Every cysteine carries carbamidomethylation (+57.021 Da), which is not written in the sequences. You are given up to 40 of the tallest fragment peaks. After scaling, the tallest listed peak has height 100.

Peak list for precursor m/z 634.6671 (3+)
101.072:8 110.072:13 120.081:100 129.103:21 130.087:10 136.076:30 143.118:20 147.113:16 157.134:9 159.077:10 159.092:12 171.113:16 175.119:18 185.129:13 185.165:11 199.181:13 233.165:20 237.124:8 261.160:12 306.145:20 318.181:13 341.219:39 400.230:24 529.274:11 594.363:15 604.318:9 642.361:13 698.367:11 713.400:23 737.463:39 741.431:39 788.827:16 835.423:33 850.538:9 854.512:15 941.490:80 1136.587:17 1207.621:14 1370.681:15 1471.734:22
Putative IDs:
1. VAFITYASTLHFYNVR - almost certain
Formula: C91H132N22O23 | Theoretical neutral mass: 1900.9836 Da | Matched intensity: 40% | Cleavages seen: 9 of 15 | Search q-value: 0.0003
Fragment ions: 110.072 H immonium; 120.081 F immonium; 136.076 Y immonium; 143.118 a2; 171.113 b2; 175.119 y1; 318.181 b3; 604.318 y10^2; 698.367 y5; 835.423 y6; 1136.587 y9; 1207.621 y10; 1370.681 y11; 1471.734 y12

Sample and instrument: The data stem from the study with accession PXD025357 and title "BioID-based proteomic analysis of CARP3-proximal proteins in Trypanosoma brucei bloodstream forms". Organism(s): Trypanosoma brucei. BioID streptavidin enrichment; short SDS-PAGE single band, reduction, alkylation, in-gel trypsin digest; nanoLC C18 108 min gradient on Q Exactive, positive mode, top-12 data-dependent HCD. Protease used: trypsin. Spectra were acquired on Q Exactive. Peaks come from MaxQuant's processed lists, in which most multiply charged fragments are given as 1+.